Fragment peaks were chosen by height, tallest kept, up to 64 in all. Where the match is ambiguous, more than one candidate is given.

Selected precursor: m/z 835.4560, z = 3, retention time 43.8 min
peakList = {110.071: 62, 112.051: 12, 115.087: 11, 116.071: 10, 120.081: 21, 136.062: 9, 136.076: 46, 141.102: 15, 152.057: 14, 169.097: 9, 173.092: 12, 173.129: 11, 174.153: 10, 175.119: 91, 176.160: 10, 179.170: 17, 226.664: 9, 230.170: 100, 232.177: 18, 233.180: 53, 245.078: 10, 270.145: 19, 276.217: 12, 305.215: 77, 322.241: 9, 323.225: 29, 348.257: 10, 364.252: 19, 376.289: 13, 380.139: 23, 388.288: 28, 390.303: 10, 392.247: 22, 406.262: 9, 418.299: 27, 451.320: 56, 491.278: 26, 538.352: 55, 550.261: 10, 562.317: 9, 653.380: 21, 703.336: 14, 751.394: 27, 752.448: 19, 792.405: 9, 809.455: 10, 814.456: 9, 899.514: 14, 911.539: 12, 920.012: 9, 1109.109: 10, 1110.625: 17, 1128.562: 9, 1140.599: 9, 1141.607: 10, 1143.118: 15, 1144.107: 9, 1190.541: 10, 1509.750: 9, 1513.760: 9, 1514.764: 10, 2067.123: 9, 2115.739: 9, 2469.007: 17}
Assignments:
y1 +K(+304.21)	451.320
y2 +S	538.352
y3 +D	653.380
y4 +V	752.448
y5 +F	899.514
b1 +(+304.21)-S	392.247
b3-CH4SO	562.317
b5-CH4SO	792.405
a1	364.252
Imm-F	120.081
tag ion	305.215
Assignment: (+304.21)-SM(+15.99)STEGLM(+15.99)K(+304.21)FVDSK(+304.21)
Conf.: very likely, 90%
Other candidates: none
Precursor error: -0.9 ppm; Intensity explained: 25%; Protein's organism: Homo sapiens; Order not fixed by the main ion series: M2-K9

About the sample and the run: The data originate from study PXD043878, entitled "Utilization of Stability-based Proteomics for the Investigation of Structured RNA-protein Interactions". Biological source: Homo sapiens. Conditions of this sample: strain: LNCaP; material: nuclear lysate. For digestion, trypsin was used. The spectra come from Orbitrap Exploris 480, and fragmentation was by HCD.